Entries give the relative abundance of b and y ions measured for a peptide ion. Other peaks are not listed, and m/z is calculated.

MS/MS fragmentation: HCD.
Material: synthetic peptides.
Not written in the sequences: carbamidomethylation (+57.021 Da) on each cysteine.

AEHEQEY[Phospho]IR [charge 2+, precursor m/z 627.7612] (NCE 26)
<pre>
    x=175.119 y=4 <y1>
    x=201.087 y=2 <b2>
    x=338.146 y=14 <b3>
    x=467.188 y=10 <b4>
    x=527.721 y=100 <y7 2+>
    x=531.233 y=5 <y3>
    x=592.243 y=7 <y8 2+>
    x=595.247 y=4 <b5>
    x=660.275 y=7 <y4>
    x=724.290 y=2 <b6>
    x=788.334 y=6 <y5>
    x=917.376 y=14 <y6>
    x=967.319 y=2 <b7>
    x=1054.435 y=5 <y7>
    x=1080.403 y=2 <b8>
</pre>

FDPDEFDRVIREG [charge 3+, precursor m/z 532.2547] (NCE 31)
<pre>
    x=263.103 y=11 <b2>
    x=365.222 y=5 <y6 2+>
    x=496.270 y=4 <y8 2+>
    x=560.791 y=15 <y9 2+>
    x=618.304 y=20 <y10 2+>
    x=666.831 y=100 <y11 2+>
    x=724.344 y=8 <y12 2+>
</pre>

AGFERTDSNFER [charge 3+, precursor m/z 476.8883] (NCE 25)
<pre>
    x=129.066 y=9 <b2>
    x=175.119 y=4 <y1>
    x=226.119 y=1 <y3 2+>
    x=276.134 y=1 <b3>
    x=304.162 y=4 <y2>
    x=389.180 y=2 <b7 2+>
    x=451.230 y=11 <y3>
    x=512.744 y=8 <y8 2+>
    x=565.273 y=6 <y4>
    x=577.265 y=36 <y9 2+>
    x=650.799 y=67 <y10 2+>
    x=652.305 y=7 <y5>
    x=679.310 y=100 <y11 2+>
    x=767.332 y=1 <y6>
    x=777.353 y=2 <b7>
    x=864.385 y=2 <b8>
    x=978.428 y=1 <b9>
</pre>

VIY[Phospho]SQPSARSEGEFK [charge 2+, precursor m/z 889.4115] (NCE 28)
<pre>
    x=147.113 y=8 <y1>
    x=213.160 y=15 <b2>
    x=294.181 y=32 <y2>
    x=456.189 y=31 <b3>
    x=480.245 y=11 <y4>
    x=543.221 y=11 <b4>
    x=661.820 y=13 <y12 2+>
    x=671.280 y=21 <b5>
    x=696.320 y=4 <y6>
    x=742.825 y=7 <b13 2+>
    x=783.335 y=48 <y13 2+>
    x=816.359 y=2 <b14 2+>
    x=839.877 y=13 <y14 2+>
    x=852.421 y=4 <y7>
    x=1010.490 y=8 <y9>
    x=1082.503 y=4 <b9>
    x=1107.543 y=100 <y10>
    x=1235.601 y=7 <y11>
    x=1298.578 y=11 <b11>
    x=1322.634 y=20 <y12>
    x=1484.642 y=28 <b13>
    x=1565.663 y=11 <y13>
    x=1631.710 y=10 <b14>
</pre>

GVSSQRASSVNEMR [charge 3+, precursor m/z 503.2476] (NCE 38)
<pre>
    x=157.097 y=24 <b2>
    x=175.119 y=17 <y1>
    x=244.129 y=3 <b3>
    x=306.159 y=27 <y2>
    x=331.161 y=3 <b4>
    x=459.220 y=4 <b5>
    x=549.245 y=13 <y4>
    x=589.291 y=9 <y10 2+>
    x=601.792 y=2 <b12 2+>
    x=632.807 y=12 <y11 2+>
    x=648.313 y=5 <y5>
    x=667.312 y=10 <b13 2+>
    x=676.323 y=100 <y12 2+>
    x=735.345 y=7 <y6>
    x=822.377 y=12 <y7>
    x=860.422 y=2 <b9>
    x=893.415 y=13 <y8>
    x=959.490 y=3 <b10>
</pre>

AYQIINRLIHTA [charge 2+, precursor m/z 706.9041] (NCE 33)
<pre>
    x=191.103 y=13 <y2>
    x=235.108 y=22 <b2>
    x=328.162 y=45 <y3>
    x=363.166 y=49 <b3>
    x=430.243 y=13 <b7 2+>
    x=441.246 y=3 <y4>
    x=476.250 y=13 <b4>
    x=486.785 y=5 <b8 2+>
    x=554.330 y=4 <y5>
    x=589.334 y=3 <b5>
    x=589.854 y=17 <y10 2+>
    x=611.856 y=28 <b10 2+>
    x=662.380 y=25 <b11 2+>
    x=671.385 y=10 <y11 2+>
    x=710.431 y=6 <y6>
    x=824.474 y=26 <y7>
    x=859.478 y=15 <b7>
    x=937.558 y=50 <y8>
    x=972.562 y=29 <b8>
    x=1050.642 y=33 <y9>
    x=1085.647 y=100 <b9>
    x=1178.700 y=21 <y10>
    x=1222.705 y=7 <b10>
</pre>

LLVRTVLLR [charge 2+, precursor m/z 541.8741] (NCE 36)
<pre>
    x=175.119 y=100 <y1>
    x=227.175 y=46 <b2>
    x=288.203 y=7 <y2>
    x=326.244 y=3 <b3>
    x=341.734 y=2 <b6 2+>
    x=379.256 y=5 <y6 2+>
    x=401.287 y=9 <y3>
    x=428.790 y=10 <y7 2+>
    x=482.345 y=12 <b4>
    x=485.332 y=8 <y8 2+>
    x=500.355 y=12 <y4>
    x=583.393 y=11 <b5>
    x=601.403 y=44 <y5>
    x=682.461 y=30 <b6>
    x=795.545 y=71 <b7>
    x=856.573 y=1 <y7>
    x=908.629 y=47 <b8>
</pre>

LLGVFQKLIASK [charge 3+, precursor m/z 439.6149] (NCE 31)
<pre>
    x=147.113 y=17 <y1>
    x=227.175 y=20 <b2>
    x=234.145 y=29 <y2>
    x=284.197 y=4 <b3>
    x=305.182 y=35 <y3>
    x=418.266 y=18 <y4>
    x=467.790 y=70 <y8 2+>
    x=517.324 y=20 <y9 2+>
    x=531.350 y=19 <y5>
    x=545.835 y=100 <y10 2+>
    x=602.377 y=55 <y11 2+>
    x=659.445 y=31 <y6>
    x=786.487 y=12 <b7>
    x=787.504 y=25 <y7>
    x=899.571 y=3 <b8>
    x=934.572 y=31 <y8>
</pre>

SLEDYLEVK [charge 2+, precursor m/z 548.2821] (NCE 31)
<pre>
    x=147.113 y=7 <y1>
    x=201.123 y=38 <b2>
    x=246.181 y=16 <y2>
    x=330.166 y=3 <b3>
    x=375.224 y=12 <y3>
    x=445.193 y=1 <b4>
    x=488.308 y=10 <y4>
    x=504.766 y=2 <y8 2+>
    x=651.371 y=19 <y5>
    x=721.340 y=2 <b6>
    x=766.398 y=36 <y6>
    x=895.441 y=100 <y7>
    x=1008.525 y=2 <y8>
</pre>